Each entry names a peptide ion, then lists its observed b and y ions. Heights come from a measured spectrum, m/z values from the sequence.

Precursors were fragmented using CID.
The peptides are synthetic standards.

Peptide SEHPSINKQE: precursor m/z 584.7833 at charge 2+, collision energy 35
[217.082,4][b2] [276.119,12][y2] [354.141,44][b3] [404.214,10][y3] [408.217,8][y7²⁺]
[451.194,5][b4] [476.746,74][y8²⁺] [511.257,41][b9²⁺] [518.257,17][y4] [538.226,5][b5]
[541.267,8][y9²⁺] [631.341,7][y5] [651.310,11][b6] [718.373,11][y6] [765.353,8][b7]
[815.426,100][y7] [893.448,38][b8] [952.485,6][y8] [1021.506,1][b9]

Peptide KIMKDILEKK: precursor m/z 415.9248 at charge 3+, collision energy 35
[147.113,8][y1] [187.117,3][b3²⁺] [242.186,3][b2] [259.171,1][y4²⁺] [275.208,5][y2]
[308.678,4][b5²⁺] [315.713,11][y5²⁺] [365.220,4][b6²⁺] [373.227,9][b3] [404.250,100][y3]
[437.274,3][y7²⁺] [486.283,5][b8²⁺] [501.322,7][b4] [502.794,11][y8²⁺] [517.334,8][y4]
[550.331,22][b9²⁺] [559.336,33][y9²⁺] [616.349,9][b5] [630.419,3][y5] [971.559,1][b8]

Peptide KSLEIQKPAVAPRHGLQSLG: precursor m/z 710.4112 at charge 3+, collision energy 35
[276.155,4][y3] [286.176,3][b5²⁺] [329.218,4][b3] [356.193,4][y7²⁺] [404.214,4][y4]
[434.243,3][y8²⁺] [458.261,9][b4] [462.779,3][b8²⁺] [482.770,10][y9²⁺] [498.298,3][b9²⁺]
[517.298,4][y5] [518.288,10][y10²⁺] [547.832,6][b10²⁺] [567.823,6][y11²⁺] [571.345,16][b5]
[574.320,6][y6] [583.351,16][b11²⁺] [603.341,4][y12²⁺] [631.877,16][b12²⁺] [651.867,34][y13²⁺]
[699.404,28][b6] [715.915,7][y14²⁺] [778.457,19][b14²⁺] [779.944,12][y15²⁺] [806.968,6][b15²⁺]
[827.499,26][b7] [836.486,32][y16²⁺] [863.510,68][b16²⁺] [867.480,4][y8] [901.008,21][y17²⁺]
[927.539,68][b17²⁺] [957.550,31][y18²⁺] [964.532,49][y9] [971.055,35][b18²⁺] [995.588,3][b9]
[1001.066,100][y19²⁺] [1027.597,6][b19²⁺] [1035.569,18][y10] [1094.657,4][b10] [1134.638,6][y11]
[1165.694,6][b11] [1205.675,1][y12] [1302.728,13][y13]

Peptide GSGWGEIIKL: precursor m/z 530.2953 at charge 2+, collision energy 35
[260.197,67][y2] [373.281,18][y3] [388.162,18][b4] [429.758,10][y7²⁺] [445.183,6][b5]
[458.269,15][y8²⁺] [464.748,39][b9²⁺] [486.365,27][y4] [501.785,29][y9²⁺] [574.226,15][b6]
[615.408,8][y5] [672.429,47][y6] [687.310,13][b7] [800.394,100][b8] [858.508,7][y7]
[915.530,13][y8] [928.489,31][b9]